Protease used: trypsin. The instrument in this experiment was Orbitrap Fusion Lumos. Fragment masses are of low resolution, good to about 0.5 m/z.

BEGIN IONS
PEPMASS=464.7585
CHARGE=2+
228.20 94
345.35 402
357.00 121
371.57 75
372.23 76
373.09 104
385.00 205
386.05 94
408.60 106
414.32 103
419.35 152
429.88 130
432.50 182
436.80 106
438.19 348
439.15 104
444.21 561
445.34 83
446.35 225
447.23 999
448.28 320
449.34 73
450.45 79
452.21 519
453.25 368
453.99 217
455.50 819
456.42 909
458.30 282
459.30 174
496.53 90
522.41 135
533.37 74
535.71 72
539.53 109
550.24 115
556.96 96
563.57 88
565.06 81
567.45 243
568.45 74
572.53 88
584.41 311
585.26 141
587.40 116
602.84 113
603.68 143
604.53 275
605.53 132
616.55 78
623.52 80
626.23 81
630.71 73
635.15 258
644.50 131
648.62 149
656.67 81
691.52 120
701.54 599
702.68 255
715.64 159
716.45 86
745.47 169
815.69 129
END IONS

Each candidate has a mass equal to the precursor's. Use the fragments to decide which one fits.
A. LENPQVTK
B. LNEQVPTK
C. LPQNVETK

It's B: LNEQVPTK. Matches (b and y ions) = 5 for A, 9 for B and 3 for C.

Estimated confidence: near certain
Ions assigned: [(345.35, "y3"), (444.21, "y4"), (572.53, "y5"), (701.54, "y6"), (815.69, "y7"), (228.20, "b2"), (584.41, "b5"), (567.45, "b5-NH3"), (455.50, "prec-H2O^2"), (445.34, "y4 13C"), (568.45, "b5-NH3 13C"), (585.26, "b5 13C"), (702.68, "y6 13C")]